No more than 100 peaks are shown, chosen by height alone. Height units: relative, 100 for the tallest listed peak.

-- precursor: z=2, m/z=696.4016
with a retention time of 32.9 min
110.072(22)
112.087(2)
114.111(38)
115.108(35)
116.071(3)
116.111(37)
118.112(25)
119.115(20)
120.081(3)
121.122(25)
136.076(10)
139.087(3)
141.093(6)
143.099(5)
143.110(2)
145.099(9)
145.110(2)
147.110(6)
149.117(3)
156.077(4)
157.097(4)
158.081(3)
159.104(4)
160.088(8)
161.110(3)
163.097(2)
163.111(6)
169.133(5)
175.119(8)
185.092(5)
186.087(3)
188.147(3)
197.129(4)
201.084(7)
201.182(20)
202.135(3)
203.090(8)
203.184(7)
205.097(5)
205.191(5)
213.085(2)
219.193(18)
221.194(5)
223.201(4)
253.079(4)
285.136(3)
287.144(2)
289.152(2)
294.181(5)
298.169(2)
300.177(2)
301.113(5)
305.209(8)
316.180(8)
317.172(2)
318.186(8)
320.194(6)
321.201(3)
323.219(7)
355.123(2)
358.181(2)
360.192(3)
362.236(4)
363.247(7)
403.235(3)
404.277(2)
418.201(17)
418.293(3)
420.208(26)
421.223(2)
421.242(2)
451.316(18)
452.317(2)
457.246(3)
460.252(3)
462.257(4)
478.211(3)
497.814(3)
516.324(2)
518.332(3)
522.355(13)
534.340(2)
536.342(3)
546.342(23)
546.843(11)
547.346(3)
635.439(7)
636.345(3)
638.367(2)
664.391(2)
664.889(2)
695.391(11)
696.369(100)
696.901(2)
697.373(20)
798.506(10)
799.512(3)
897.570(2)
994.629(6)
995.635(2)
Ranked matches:
- ANDPPVYLAK[iTRAQ8plex] [probable, 90%]
Elemental formula: C57[13C]7H102N15[15N]O18
Monoisotopic mass: 1390.7763 Da
Matched intensity: 38%
Bonds covered: 8 of 9
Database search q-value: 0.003
Protein: Protein disulfide-isomerase (C7M84_004883, A0A423TJ95)
Measured neutral mass: 1390.789 Da
Order not shown by the fragments: A1-N2
What each peak is: 114.11: tag reporter, 115.11: tag reporter, 116.11: tag reporter, 118.11: tag reporter, 119.12: tag reporter, 121.12: tag reporter, 136.08: imm(Y), 186.09: b2, 294.18: PPV internal, 301.11: b3, 360.19: PVY internal, 451.32: y1, 452.32: y1 iso1, 457.25: PPVY internal, 497.81: y6++, 522.36: y2, 546.34: y7++, 546.84: y7++ iso1, 547.35: y7++ iso2, 635.44: y3, 798.51: y4, 799.51: y4 iso1, 897.57: y5, 994.63: y6, 995.64: y6 iso1

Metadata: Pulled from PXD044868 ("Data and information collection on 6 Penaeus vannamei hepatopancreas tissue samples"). Species sampled: Penaeus vannamei. The sample: material: hepatopancreas; treatment: white spot syndrome virus infection; time: 12 h post infection. Proteins were digested with trypsin. For these measurements the instrument was Q Exactive HF.